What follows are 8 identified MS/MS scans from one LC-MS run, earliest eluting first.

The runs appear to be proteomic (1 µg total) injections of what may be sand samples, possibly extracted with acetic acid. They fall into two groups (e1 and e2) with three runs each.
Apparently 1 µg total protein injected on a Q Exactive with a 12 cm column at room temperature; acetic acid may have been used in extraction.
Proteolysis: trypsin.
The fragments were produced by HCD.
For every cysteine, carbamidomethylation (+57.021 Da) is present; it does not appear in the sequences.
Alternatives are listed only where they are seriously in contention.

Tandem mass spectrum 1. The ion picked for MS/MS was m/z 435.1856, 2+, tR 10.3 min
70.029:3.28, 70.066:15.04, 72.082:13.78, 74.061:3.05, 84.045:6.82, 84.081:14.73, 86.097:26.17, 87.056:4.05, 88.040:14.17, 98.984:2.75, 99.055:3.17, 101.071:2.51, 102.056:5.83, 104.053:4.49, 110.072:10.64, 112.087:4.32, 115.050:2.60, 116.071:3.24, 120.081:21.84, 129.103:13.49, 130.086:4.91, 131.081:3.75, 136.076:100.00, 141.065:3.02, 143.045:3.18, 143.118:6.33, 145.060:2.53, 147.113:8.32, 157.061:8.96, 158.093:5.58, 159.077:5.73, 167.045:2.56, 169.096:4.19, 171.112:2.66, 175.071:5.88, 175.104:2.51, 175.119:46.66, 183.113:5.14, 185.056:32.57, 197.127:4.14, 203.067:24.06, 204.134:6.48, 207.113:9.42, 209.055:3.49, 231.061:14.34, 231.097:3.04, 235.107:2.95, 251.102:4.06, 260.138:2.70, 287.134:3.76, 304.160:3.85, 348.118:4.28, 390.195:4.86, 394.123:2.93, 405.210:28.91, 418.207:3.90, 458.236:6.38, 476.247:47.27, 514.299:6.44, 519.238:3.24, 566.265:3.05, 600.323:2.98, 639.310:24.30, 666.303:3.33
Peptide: DDYATER
Estimated probability: 99%
Close rivals: none in contention
Intensity explained: 55%
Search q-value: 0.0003
Fragment matches: 74.061 is imm(T) | 84.045 is imm(E-H2O) | 88.040 is a1+ | 102.056 is imm(E) | 112.087 is imm(R-NH3) | 136.076 is imm(Y) | 158.093 is y1-NH3+ | 175.119 is y1+ | 203.067 is a2+ | 207.113 is int(YA-CO) | 231.061 is b2+ | 231.097 is int(TE) | 235.107 is int(YA) | 287.134 is y2-NH3+ | 304.160 is y2+ | 394.123 is b3+ | 405.210 is y3+ | 458.236 is y4-H2O+ | 476.247 is y4+ | 639.310 is y5+

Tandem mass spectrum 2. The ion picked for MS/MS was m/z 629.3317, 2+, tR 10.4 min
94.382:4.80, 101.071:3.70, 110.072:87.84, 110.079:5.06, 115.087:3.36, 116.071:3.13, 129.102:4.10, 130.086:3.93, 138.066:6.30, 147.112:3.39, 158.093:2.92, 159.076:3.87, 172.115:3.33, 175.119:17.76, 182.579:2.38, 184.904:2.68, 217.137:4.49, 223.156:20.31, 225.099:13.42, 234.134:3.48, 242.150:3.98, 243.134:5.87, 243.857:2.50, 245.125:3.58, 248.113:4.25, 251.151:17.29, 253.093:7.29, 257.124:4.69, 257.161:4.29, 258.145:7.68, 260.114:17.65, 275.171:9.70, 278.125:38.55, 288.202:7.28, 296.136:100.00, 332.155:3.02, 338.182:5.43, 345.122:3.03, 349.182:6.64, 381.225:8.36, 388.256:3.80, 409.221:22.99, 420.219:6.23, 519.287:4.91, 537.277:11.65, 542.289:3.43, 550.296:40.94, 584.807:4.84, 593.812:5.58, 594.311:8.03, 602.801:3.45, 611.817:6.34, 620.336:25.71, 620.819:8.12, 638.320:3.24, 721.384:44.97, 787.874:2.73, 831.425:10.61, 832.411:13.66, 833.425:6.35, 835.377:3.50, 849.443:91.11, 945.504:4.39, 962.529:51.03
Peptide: ASHIQTTVASSR
Estimated probability: 99%
Close rivals: none in contention
Intensity explained: 83%
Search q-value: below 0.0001
Fragment matches: 101.071 is imm(Q) | 110.072 is imm(H) | 158.093 is y1-NH3+ | 159.076 is b2+ | 175.119 is y1+ | 223.156 is int(HI-CO) | 225.099 is int(SH) | 242.150 is int(IQ) | 245.125 is y2-NH3+ | 251.151 is int(HI) | 258.145 is int(VAS) | 278.125 is b3-H2O+ | 296.136 is b3+ | 332.155 is y3-NH3+ | 338.182 is int(SHI) | 349.182 is y3+ | 381.225 is a4+ | 409.221 is b4+ | 420.219 is y4+ | 519.287 is y5+ | 537.277 is b5+ | 550.296 is y10++ | 584.807 is y11-H2O++ | 593.812 is y11++ | 594.311 is y11++ 13C | 620.336 is y6+ | 620.819 is p-NH3++ | 638.320 is b6+ | 721.384 is y7+ | 831.425 is y8-H2O+ | 832.411 is y8-NH3+ | 849.443 is y8+ | 945.504 is y9-NH3+ | 962.529 is y9+

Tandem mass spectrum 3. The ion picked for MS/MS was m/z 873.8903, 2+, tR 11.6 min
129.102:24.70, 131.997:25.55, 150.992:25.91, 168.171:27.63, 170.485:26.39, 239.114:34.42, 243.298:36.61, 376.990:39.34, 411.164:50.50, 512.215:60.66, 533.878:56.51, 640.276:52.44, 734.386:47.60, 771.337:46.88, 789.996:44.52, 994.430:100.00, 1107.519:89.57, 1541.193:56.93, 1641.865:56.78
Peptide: DGTHTQLGGENTGCTAK
Estimated probability: 90%
Close rivals: none in contention
Intensity explained: 42%
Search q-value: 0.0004
Fragment matches: 129.102 is y1-H2O+ | 411.164 is b4+ | 512.215 is b5+ | 640.276 is b6+ | 994.430 is y10+ | 1107.519 is y11+

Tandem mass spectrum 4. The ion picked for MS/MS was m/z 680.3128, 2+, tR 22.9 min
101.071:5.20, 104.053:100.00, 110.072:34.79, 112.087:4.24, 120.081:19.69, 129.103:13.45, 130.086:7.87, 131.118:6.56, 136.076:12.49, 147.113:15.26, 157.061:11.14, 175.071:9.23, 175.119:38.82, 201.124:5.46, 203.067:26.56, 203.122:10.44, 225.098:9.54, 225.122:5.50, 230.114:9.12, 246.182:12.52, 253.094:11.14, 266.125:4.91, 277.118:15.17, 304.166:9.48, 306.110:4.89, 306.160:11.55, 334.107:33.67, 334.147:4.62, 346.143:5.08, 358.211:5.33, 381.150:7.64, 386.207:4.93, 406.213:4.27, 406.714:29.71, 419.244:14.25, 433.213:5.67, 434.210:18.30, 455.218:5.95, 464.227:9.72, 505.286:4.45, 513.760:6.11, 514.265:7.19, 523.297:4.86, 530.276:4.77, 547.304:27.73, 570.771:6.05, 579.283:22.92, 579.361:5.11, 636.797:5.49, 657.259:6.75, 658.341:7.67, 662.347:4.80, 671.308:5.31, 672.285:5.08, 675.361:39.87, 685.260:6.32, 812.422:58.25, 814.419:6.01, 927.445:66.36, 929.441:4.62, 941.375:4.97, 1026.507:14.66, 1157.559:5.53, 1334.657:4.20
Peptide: SDMVDHQQLMR
Estimated probability: 99%
Close rivals: none in contention
Intensity explained: 73%
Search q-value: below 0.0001
Fragment matches: 101.071 is imm(Q) | 104.053 is imm(M) | 110.072 is imm(H) | 112.087 is imm(R-NH3) | 175.071 is a2+ | 175.119 is y1+ | 203.067 is b2+ | 225.098 is int(DH-CO) | 253.094 is int(DH) | 266.125 is int(HQ) | 306.110 is a3+ | 306.160 is y2+ | 334.107 is b3+ | 346.143 is int(DMV) | 381.150 is int(DHQ) | 406.714 is y6++ | 419.244 is y3+ | 455.218 is y7-H2O++ | 464.227 is y7++ | 513.760 is y8++ | 514.265 is y8++ 13C | 530.276 is y4-NH3+ | 547.304 is y4+ | 570.771 is y9-NH3++ | 579.283 is y9++ | 636.797 is y10++ | 658.341 is y5-NH3+ | 671.308 is p-H2O++ | 675.361 is y5+ | 685.260 is b6+ | 812.422 is y6+ | 927.445 is y7+ | 941.375 is b8+ | 1026.507 is y8+ | 1157.559 is y9+

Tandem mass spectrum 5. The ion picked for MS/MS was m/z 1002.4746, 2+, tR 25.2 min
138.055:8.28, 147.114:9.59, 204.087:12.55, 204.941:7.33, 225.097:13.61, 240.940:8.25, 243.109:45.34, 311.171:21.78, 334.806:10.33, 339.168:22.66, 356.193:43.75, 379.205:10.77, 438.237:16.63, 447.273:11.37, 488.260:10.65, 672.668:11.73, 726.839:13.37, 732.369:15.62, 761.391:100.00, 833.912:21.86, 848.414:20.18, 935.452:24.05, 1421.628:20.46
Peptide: QNIVQGGENESSPPSTTMK
Estimated probability: 90%
Close rivals: none in contention
Intensity explained: 68%
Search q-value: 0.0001
Fragment matches: 147.114 is y1+ | 225.097 is b2-H2O+ | 243.109 is b2+ | 339.168 is b3-NH3+ | 356.193 is b3+ | 379.205 is y3+ | 438.237 is b4-NH3+ | 761.391 is y7+ | 848.414 is y8+ | 935.452 is y9+ | 1421.628 is y14+

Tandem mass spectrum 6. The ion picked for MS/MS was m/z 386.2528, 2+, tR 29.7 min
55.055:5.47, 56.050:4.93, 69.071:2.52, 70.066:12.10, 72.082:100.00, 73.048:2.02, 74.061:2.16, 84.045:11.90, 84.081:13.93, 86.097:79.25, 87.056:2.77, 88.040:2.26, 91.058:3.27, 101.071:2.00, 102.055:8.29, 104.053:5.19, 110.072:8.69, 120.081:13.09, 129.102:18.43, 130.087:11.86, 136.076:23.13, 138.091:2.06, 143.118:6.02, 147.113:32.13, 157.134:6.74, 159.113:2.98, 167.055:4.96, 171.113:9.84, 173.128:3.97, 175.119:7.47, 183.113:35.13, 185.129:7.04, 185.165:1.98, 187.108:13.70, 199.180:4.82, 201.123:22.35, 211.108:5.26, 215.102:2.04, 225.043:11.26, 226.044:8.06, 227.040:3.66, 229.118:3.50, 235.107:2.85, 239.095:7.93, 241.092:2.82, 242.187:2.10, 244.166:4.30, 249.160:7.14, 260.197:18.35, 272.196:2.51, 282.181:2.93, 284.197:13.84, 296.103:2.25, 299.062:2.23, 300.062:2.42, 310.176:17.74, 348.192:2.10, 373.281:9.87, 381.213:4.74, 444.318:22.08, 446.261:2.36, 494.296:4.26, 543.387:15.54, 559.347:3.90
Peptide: EVVALIK
Estimated probability: 99%
Close rivals: none in contention
Intensity explained: 66%
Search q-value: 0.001
Fragment matches: 72.082 is imm(V) | 84.045 is imm(E-H2O) | 84.081 is imm(K-NH3) | 86.097 is imm(L/I) | 102.055 is a1+ | 129.102 is y1-H2O+ | 130.087 is y1-NH3+ | 143.118 is int(VA-CO) | 147.113 is y1+ | 157.134 is int(AL-CO) | 171.113 is int(VA) | 185.129 is int(AL) | 201.123 is a2+ | 211.108 is b2-H2O+ | 229.118 is b2+ | 242.187 is y2-H2O+ | 260.197 is y2+ | 272.196 is y5++ | 284.197 is int(VAL) | 310.176 is b3-H2O+ | 373.281 is y3+ | 381.213 is b4-H2O+ | 444.318 is y4+ | 494.296 is b5-H2O+ | 543.387 is y5+

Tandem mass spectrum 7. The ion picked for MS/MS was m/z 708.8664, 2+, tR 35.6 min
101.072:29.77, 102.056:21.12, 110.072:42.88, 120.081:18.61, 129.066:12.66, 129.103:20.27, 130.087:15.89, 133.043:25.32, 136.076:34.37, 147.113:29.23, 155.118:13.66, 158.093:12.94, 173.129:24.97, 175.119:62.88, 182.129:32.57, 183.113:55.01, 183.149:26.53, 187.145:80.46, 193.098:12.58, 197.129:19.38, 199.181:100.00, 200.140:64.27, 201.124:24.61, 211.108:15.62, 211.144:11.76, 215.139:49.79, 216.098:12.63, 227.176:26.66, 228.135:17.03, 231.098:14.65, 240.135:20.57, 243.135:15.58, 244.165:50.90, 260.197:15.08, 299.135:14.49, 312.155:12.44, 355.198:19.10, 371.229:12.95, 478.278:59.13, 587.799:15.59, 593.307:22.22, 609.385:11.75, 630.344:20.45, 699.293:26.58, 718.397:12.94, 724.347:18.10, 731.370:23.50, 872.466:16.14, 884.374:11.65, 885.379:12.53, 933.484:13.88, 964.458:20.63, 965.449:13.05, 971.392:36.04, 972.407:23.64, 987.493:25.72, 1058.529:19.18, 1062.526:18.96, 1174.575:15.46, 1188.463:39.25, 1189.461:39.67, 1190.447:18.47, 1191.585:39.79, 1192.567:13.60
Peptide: LSGTADEISGIEPK
Estimated probability: 99%
Close rivals: none in contention
Intensity explained: 22%
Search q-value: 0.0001
Fragment matches: 102.056 is imm(E) | 129.103 is y1-H2O+ | 130.087 is y1-NH3+ | 147.113 is y1+ | 173.129 is a2+ | 183.113 is b2-H2O+ | 201.124 is b2+ | 240.135 is b3-H2O+ | 244.165 is y2+ | 355.198 is y3-H2O+ | 630.344 is y6+ | 872.466 is y8+ | 987.493 is y9+ | 1058.529 is y10+

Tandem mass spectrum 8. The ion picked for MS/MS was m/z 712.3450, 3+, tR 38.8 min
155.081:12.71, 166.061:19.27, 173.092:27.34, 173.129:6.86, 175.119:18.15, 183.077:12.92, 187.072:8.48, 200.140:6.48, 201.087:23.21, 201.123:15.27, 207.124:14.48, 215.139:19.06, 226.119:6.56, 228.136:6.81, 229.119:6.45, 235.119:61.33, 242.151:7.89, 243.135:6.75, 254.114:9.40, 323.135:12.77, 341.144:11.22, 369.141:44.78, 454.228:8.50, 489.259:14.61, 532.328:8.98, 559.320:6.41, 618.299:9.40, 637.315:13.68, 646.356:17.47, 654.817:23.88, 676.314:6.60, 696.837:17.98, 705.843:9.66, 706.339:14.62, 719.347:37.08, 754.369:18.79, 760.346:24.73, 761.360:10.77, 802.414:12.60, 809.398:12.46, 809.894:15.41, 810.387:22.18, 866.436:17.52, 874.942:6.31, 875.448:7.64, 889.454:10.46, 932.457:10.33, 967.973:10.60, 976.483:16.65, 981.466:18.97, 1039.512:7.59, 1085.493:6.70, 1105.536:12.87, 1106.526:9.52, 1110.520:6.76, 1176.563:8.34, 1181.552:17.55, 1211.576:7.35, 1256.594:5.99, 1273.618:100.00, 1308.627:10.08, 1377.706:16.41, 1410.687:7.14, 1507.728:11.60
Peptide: EAADLQPHPAESGITEQWR
Estimated probability: 99%
Close rivals: none in contention
Intensity explained: 68%
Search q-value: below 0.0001
Fragment matches: 173.092 is a2+ | 175.119 is y1+ | 183.077 is b2-H2O+ | 187.072 is int(AD) | 201.087 is b2+ | 201.123 is int(DL-CO) | 207.124 is int(PH-CO) | 215.139 is int(IT) | 226.119 is int(QP) | 229.119 is int(DL) | 235.119 is int(PH) | 242.151 is int(LQ) | 254.114 is b3-H2O+ | 369.141 is b4-H2O+ | 454.228 is int(DLQP) | 489.259 is y3+ | 618.299 is y4+ | 637.315 is y11++ | 696.837 is y12-H2O++ | 705.843 is y12++ | 706.339 is p-H2O+++ | 719.347 is y5+ | 754.369 is y13++ | 809.398 is y14-H2O++ | 809.894 is y14-NH3++ | 866.436 is y15-NH3++ | 874.942 is y15++ | 875.448 is y15++ 13C | 889.454 is y7+ | 932.457 is y16++ | 967.973 is y17++ | 976.483 is y8+ | 1105.536 is y9+ | 1176.563 is y10+ | 1256.594 is y11-NH3+ | 1273.618 is y11+ | 1410.687 is y12+ | 1507.728 is y13+